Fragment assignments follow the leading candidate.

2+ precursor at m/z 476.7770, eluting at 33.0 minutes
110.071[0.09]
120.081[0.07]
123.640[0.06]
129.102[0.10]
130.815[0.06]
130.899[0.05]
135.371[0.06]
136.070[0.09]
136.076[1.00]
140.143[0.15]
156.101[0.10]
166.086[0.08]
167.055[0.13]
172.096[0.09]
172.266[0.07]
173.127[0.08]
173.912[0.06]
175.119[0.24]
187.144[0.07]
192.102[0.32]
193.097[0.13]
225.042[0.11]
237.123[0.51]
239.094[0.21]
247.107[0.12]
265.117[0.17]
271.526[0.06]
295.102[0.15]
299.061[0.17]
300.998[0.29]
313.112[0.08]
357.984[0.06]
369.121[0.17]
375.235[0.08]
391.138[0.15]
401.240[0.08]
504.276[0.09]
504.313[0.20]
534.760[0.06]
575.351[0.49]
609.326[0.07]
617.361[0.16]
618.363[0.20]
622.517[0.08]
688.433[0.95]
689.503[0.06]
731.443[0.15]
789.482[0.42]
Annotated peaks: immonium Y at 136.076 | y_1 at 175.119 | a_2 at 237.123 | b_2-18 at 247.107 | b_2 at 265.117 | y_3 at 375.235 | int(LK(+72.02)S) at 401.240 | y_4 at 575.351 | y_5 at 688.433 | y_6 at 789.482
Best candidate: YTLK(+72.02)SLR
Match confidence: fairly confident, 90%
Modified residues: lactylation on K4 | Molecular formula: C43H73N11O13 | Precursor mass error: +0.5 ppm | Intensity explained: 48% | Backbone bonds with an ion: 5 of 6 | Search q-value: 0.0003 | From protein: RNA polymerase sigma factor RpoD (KUF71_003951, A0AAE1LLF4) | Position in protein: 183-189 | Neutral mass: 951.539 Da | Residues whose order the peaks leave open: S5-L6

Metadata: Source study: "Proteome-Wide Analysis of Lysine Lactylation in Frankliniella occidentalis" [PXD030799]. This one is from Frankliniella sp. BIOUG14947-G11. Sample details: material: whole insect; extract: anti-lactyllysine immunoaffinity enrichment. Protease used: trypsin. Recorded with HCD fragmentation (instrument: Q Exactive HF).